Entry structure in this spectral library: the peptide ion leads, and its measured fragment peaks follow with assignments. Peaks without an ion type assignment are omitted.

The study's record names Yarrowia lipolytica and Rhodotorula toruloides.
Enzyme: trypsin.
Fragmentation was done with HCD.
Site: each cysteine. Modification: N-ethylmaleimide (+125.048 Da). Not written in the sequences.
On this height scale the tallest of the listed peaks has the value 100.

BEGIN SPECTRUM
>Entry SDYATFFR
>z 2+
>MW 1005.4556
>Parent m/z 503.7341
peak_mz Abundance Ion
641.339 100 y5
570.302 99 y4
136.075 93 imm(Y)
804.402 87 y6
203.065 31 b2
469.255 25 y3
366.128 24 b3
175.070 21 a2
393.699 20 y6-H2O 2+
175.118 12 y1
235.107 12 int(YA)
322.186 12 y2
623.327 11 y5-H2O
207.112 10 int(YA-CO)
120.080 9 imm(F)
786.390 8 y6-H2O
919.428 7 y7
437.167 7 b4
402.704 6 y6 2+
251.102 5 int(DY-CO)
494.728 5 precursor-H2O 2+
305.159 4 y2-NH3
279.097 3 int(DY)
END SPECTRUM
Confidence in the match: 99%

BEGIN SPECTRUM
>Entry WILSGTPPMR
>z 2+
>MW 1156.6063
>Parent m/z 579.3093
peak_mz Abundance Ion
858.448 100 y8
272.175 72 a2
745.364 43 y7
300.170 29 b2
500.264 20 y4
658.333 18 y6
159.091 9 imm(W)
971.528 8 y9
840.437 6 y8-H2O
413.255 5 b3
601.311 4 y5
570.795 4 precursor-NH3 2+
175.118 3 y1
483.240 3 y4-NH3
727.355 3 y7-H2O
201.123 2 int(LS)
420.722 2 y8-H2O 2+
403.210 2 y3
429.730 1 y8 2+
END SPECTRUM
Confidence in the match: 99%